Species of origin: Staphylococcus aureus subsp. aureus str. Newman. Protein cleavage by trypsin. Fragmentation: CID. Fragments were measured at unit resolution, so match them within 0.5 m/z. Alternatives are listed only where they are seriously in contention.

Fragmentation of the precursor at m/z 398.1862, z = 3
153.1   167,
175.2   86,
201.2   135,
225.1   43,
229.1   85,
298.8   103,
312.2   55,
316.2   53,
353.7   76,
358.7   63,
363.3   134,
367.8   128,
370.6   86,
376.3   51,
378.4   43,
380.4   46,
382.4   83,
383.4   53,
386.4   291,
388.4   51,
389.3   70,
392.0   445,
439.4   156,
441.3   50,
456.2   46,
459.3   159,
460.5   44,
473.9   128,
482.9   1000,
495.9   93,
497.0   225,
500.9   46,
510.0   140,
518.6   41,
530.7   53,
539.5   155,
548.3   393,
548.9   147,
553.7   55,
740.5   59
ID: PMSHGSHFHR, confident
Mods: none
Calculated mass: 1191.5356 Da
Precursor mass error: +1.0 ppm
Protein match: Large ribosomal subunit protein uL3 (rplC, A6QJ92)
Taxon: Staphylococcus aureus
Termini: one end was not made by the enzyme
Assigned peaks:
175.2  y1 +R
312.2  y2 +H
459.3  y3 +F
298.8  y4^2 +H
740.5  y6 +GS
370.6  y6^2
439.4  y7^2 +H
482.9  y8^2 +S
548.3  y9^2 +M
229.1  b2 +PM
316.2  b3 +S
367.8  b7^2
510.0  b9^2 +FH
473.9  y8-H2O^2
539.5  y9-H2O^2
358.7  b7-H2O^2
500.9  b9-H2O^2
201.2  a2
392.0  precursor-H2O^3
460.5  y3 M+1